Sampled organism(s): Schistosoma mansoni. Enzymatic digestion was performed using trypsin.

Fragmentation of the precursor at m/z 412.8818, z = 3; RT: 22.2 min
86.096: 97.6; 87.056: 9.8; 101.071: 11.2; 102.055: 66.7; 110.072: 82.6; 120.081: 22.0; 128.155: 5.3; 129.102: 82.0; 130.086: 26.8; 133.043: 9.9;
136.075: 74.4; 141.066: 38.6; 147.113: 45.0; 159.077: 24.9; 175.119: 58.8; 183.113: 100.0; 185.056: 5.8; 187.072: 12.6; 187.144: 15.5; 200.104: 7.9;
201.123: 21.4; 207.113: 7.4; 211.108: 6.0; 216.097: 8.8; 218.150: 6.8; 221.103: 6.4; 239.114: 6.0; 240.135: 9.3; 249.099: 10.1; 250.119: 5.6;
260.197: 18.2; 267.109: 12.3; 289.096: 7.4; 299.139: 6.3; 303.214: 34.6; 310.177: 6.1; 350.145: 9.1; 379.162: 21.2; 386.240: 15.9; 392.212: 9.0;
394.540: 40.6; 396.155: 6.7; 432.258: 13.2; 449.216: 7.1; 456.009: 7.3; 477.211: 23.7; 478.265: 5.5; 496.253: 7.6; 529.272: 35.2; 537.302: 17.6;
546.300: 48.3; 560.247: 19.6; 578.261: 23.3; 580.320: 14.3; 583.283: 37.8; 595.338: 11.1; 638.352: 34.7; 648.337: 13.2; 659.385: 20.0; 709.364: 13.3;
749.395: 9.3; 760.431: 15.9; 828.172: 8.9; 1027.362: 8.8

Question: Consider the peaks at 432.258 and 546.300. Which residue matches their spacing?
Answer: Spacing 114.042 -> asparagine (N), residue mass 114.043.

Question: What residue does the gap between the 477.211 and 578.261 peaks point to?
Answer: The two peaks differ by 101.050; this matches threonine (T), residue mass 101.048.

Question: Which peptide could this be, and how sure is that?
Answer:
  (-17.03)-QVEHTLNEKR	near certain

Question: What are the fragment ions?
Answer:
86.096 Imm-L/I
87.056 Imm-N
101.071 Imm-Q
102.055 Imm-E
110.072 Imm-H
175.119 y1
183.113 a2
211.108 b2
303.214 y2
432.258 y3
449.216 a4
477.211 b4
529.272 y4-NH3
546.300 y4
560.247 b5-H2O
578.261 b5
659.385 y5
760.431 y6

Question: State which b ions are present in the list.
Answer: b2, b4 and b5.

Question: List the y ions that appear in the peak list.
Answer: y1, y2, y3, y4, y5 and y6.

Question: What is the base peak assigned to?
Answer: It is a2 at m/z 183.113: the first 2 residues (QV), charge 1+, minus CO.

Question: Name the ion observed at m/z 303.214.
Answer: Ion y2 is the peak at m/z 303.214: the last 2 residues (KR), charge 1+.